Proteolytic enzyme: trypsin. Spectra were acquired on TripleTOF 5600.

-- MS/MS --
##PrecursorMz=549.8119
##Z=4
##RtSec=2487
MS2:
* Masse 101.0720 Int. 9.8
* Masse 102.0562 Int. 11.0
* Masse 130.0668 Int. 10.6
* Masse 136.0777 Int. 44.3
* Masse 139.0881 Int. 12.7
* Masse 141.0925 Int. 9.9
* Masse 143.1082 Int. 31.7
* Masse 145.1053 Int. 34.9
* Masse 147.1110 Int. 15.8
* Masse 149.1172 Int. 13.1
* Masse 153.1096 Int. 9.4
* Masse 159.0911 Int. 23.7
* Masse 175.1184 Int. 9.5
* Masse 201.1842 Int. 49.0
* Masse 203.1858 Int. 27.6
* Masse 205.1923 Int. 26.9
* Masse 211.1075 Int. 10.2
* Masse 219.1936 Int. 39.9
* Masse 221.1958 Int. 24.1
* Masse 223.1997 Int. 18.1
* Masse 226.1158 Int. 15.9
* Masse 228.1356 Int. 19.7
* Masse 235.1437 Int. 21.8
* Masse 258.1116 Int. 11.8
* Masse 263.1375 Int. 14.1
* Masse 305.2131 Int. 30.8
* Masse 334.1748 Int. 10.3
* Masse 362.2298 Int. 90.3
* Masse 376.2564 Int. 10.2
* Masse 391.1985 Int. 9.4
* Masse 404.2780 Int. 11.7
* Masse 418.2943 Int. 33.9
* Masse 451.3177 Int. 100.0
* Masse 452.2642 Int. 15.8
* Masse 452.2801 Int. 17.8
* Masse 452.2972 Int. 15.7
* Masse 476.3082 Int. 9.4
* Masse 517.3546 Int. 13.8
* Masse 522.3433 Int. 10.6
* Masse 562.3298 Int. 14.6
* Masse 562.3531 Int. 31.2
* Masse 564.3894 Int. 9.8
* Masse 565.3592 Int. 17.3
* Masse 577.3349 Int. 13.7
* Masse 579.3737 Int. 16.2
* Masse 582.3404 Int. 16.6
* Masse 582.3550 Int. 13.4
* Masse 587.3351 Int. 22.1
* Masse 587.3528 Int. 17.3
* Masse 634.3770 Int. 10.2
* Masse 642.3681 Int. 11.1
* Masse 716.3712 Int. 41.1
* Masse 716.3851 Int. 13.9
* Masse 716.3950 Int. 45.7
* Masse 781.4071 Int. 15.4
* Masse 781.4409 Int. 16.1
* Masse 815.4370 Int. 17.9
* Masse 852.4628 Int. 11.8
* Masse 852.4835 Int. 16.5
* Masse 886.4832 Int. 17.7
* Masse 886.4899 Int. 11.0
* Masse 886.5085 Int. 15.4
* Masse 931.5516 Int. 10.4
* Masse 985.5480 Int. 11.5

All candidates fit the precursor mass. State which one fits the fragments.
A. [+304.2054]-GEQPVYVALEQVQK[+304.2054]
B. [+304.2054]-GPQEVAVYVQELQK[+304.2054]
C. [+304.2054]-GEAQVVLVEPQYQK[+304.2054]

B ([+304.2054]-GPQEVAVYVQELQK[+304.2054]). Match counts for b and y ions: 4 for A, 7 for B and 3 for C.

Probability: 99%
Explained peaks: 101.0720 imm. Q, 136.0777 imm. Y, 305.2131 intact tag, 334.1748 int AVY, 362.2298 b1, 391.1985 int YVQ, 451.3177 y1, 562.3531 y2-NH3, 579.3737 y2, 587.3528 b3, 716.3851 b4, 886.4899 b6, 931.5516 y5-H2O, 985.5480 b7